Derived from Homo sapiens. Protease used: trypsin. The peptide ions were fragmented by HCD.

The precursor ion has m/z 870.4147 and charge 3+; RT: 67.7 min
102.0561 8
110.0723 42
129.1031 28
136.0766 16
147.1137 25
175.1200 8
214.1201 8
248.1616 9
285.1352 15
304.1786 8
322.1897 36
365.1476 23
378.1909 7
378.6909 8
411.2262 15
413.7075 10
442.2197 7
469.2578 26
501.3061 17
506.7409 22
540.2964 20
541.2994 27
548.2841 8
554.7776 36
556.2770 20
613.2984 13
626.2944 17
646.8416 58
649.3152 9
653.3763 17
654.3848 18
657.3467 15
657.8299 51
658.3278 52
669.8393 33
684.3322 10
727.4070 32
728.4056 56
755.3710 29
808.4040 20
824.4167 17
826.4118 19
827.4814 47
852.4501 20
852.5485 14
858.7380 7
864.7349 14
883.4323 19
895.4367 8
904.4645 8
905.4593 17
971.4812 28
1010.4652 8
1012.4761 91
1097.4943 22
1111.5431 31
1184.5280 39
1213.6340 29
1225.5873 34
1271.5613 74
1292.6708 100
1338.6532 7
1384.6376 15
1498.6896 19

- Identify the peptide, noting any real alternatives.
  RTPEEAAAGEVNLSSSDSPYHYTK (prob. 99%)

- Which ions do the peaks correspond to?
  1012.48 [b10], 1271.56 [y11], 110.07 [imm H], 1184.53 [y10], 1225.59 [b12], 669.84 [b13^2], 1111.54 [b11], 755.37 [b7], 129.10 [y1-18], 147.11 [y1], 1097.49 [y9], 506.74 [b10^2], 556.28 [b11^2], 808.40 [y6], 1498.69 [y13], 883.43 [b9], 826.41 [b8], 136.08 [imm Y], 411.23 [y3], 1384.64 [y12], 864.73 [prec-17^3], 613.30 [b5], 413.71 [b8^2], 684.33 [b6], 248.16 [y2], 548.28 [y4], 102.06 [imm E], 895.44 [y7], 214.12 [internal VN], 1010.47 [y8], 442.22 [b9^2], 378.19 [b7^2]

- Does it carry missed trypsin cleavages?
  1, namely after R1.

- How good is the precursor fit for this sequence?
  theoretical_mz=870.4087; error=+6.9 ppm.

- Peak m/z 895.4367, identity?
  m/z 895.4367 = y7; the last 7 residues (SPYHYTK), charge 1+.